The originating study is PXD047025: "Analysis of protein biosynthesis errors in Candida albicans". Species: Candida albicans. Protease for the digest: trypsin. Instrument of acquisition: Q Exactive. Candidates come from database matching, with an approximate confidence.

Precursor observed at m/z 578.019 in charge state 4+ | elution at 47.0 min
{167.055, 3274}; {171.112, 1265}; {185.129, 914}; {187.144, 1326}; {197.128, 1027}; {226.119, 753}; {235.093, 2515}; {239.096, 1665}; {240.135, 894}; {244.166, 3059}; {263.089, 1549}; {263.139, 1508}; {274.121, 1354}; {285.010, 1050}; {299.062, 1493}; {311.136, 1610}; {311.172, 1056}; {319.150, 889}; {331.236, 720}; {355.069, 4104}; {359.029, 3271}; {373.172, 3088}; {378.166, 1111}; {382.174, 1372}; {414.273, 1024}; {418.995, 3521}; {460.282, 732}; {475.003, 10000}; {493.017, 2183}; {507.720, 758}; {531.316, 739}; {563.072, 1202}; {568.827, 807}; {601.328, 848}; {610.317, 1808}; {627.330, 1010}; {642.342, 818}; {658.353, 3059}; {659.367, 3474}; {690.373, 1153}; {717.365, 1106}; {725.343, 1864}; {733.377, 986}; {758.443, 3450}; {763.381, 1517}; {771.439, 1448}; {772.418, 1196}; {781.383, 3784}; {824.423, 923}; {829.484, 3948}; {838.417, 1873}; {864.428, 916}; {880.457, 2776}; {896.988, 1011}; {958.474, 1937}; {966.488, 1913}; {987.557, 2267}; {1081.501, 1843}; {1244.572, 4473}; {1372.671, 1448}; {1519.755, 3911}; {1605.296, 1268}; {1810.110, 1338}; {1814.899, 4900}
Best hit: MMMTSGQAVKYDGALDC[Carbamidomethyl]FRK (99%)
Modified residues: carbamidomethylation on C17; Bonds covered: 11 of 19; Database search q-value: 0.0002; Source protein: ADP/ATP translocase (PET9, Q5A516); Taxon: Candida albicans; Order not shown by the fragments: G6-V9, G13-A14, C17-K20
Peak labels:
{167.055, 3274} = unassigned; {171.112, 1265} = unassigned; {185.129, 914} = unassigned; {187.144, 1326} = unassigned; {197.128, 1027} = unassigned; {226.119, 753} = unassigned; {235.093, 2515} = a2; {239.096, 1665} = unassigned; {240.135, 894} = unassigned; {244.166, 3059} = unassigned; {263.089, 1549} = b2; {263.139, 1508} = unassigned; {274.121, 1354} = unassigned; {285.010, 1050} = unassigned; {299.062, 1493} = unassigned; {311.136, 1610} = unassigned; {311.172, 1056} = unassigned; {319.150, 889} = unassigned; {331.236, 720} = unassigned; {355.069, 4104} = unassigned; {359.029, 3271} = unassigned; {373.172, 3088} = unassigned; {378.166, 1111} = unassigned; {382.174, 1372} = unassigned; {414.273, 1024} = unassigned; {418.995, 3521} = unassigned; {460.282, 732} = unassigned; {475.003, 10000} = unassigned; {493.017, 2183} = unassigned; {507.720, 758} = unassigned; {531.316, 739} = unassigned; {563.072, 1202} = unassigned; {568.827, 807} = unassigned; {601.328, 848} = unassigned; {610.317, 1808} = y4; {627.330, 1010} = unassigned; {642.342, 818} = unassigned; {658.353, 3059} = unassigned; {659.367, 3474} = unassigned; {690.373, 1153} = unassigned; {717.365, 1106} = unassigned; {725.343, 1864} = y5; {733.377, 986} = unassigned; {758.443, 3450} = unassigned; {763.381, 1517} = y13-NH3^2+; {771.439, 1448} = unassigned; {772.418, 1196} = unassigned; {781.383, 3784} = unassigned; {824.423, 923} = unassigned; {829.484, 3948} = unassigned; {838.417, 1873} = y6; {864.428, 916} = y15^2+; {880.457, 2776} = unassigned; {896.988, 1011} = unassigned; {958.474, 1937} = y17^2+; {966.488, 1913} = y8; {987.557, 2267} = unassigned; {1081.501, 1843} = y9; {1244.572, 4473} = y10; {1372.671, 1448} = y11; {1519.755, 3911} = unassigned; {1605.296, 1268} = unassigned; {1810.110, 1338} = unassigned; {1814.899, 4900} = y16